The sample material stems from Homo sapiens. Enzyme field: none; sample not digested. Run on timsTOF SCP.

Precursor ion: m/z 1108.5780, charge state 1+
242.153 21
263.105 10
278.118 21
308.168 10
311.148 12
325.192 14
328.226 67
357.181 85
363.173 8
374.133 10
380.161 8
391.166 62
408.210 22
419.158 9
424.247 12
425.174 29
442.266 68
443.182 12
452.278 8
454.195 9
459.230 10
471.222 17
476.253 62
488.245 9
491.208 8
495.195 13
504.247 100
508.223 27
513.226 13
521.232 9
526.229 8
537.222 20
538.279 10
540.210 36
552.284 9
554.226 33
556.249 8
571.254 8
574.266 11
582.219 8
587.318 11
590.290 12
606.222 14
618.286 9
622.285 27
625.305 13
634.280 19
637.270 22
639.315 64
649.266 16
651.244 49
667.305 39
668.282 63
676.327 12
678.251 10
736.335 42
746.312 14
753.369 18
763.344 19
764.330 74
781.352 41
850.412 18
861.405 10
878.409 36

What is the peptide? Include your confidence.
1. IQDFYNPLV: near certain

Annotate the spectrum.
y3 +PLV at 328.226, y4 +N at 442.266, b2 +IQ at 242.153, b3 +D at 357.181, b4 +F at 504.247, b5 +Y at 667.305, b6 +N at 781.352, b7 +P at 878.409, y7-NH3 at 850.412, b6-H2O at 763.344, b6-NH3 at 764.330, b7-NH3 at 861.405, a4 at 476.253, a5 at 639.315, a6 at 753.369, internal NPL at 325.192, internal QDF at 391.166, internal YNPL at 488.245, internal DFYN at 540.210, internal QDFY at 554.226